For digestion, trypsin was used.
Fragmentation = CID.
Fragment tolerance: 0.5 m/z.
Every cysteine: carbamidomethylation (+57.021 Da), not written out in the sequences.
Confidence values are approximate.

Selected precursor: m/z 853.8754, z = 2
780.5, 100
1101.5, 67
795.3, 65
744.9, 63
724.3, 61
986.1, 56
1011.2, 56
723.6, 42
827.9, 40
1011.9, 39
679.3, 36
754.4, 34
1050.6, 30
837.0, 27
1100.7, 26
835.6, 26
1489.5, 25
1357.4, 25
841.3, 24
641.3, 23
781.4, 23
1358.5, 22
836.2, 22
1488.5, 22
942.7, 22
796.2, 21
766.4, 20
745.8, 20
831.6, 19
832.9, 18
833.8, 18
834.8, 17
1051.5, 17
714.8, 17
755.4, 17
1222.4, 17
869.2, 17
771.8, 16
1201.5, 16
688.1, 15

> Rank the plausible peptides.
IRIEEIDDDEEMAE
Probability: 99%

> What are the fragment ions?
b5: 641.3
b11++: 679.3
b12++: 744.9
b6: 754.4
b6 isotope: 755.4
b13++: 780.5
b7: 869.2
b11: 1357.4
b11 isotope: 1358.5
b12: 1488.5

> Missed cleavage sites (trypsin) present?
n = 1; after R2.

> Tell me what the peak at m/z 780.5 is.
Assignment for m/z 780.5: b13++, i.e. the first 13 residues (IRIEEIDDDEEMA), charge 2+.